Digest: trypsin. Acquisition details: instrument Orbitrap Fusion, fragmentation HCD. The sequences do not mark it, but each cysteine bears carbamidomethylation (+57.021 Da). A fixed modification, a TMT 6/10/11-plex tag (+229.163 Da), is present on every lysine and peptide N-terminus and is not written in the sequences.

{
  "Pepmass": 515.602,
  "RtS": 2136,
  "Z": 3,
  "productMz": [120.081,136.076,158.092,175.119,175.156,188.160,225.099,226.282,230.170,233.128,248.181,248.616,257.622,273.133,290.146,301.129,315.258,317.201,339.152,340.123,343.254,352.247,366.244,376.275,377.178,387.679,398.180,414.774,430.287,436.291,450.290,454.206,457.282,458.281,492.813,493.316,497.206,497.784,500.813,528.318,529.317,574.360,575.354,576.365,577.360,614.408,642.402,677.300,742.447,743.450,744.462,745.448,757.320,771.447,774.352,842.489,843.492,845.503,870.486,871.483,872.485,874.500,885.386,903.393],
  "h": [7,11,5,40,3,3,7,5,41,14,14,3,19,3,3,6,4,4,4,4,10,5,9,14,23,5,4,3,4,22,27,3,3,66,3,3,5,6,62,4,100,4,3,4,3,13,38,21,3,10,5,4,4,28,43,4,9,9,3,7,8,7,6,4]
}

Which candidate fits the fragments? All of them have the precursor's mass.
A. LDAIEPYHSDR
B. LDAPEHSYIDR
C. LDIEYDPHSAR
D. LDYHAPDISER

Answer: A
b and y ions that find a matching peak: 14 for A, 5 for B, 3 for C and 3 for D.

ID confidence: 99%
Peak labels: 175.119 (y1) | 290.146 (y2) | 377.178 (y3) | 257.622 (y4^2+) | 677.300 (y5) | 339.152 (y5^2+) | 774.352 (y6) | 387.679 (y6^2+) | 903.393 (y7) | 343.254 (b1) | 458.281 (b2) | 529.317 (b3) | 642.402 (b4) | 771.447 (b5) | 158.092 (y1-NH3) | 497.206 (y4-NH3) | 248.616 (y4-H2O^2+) | 757.320 (y6-NH3) | 885.386 (y7-H2O) | 315.258 (a1) | 430.287 (a2) | 614.408 (a4) | 743.450 (a5) | 225.099 (int(HS)) | 273.133 (int(YH-CO)) | 301.129 (int(YH)) | 340.123 (int(HSD)) | 398.180 (int(PYH)) | 136.076 (imm Y) | 230.170 (cleaved tag)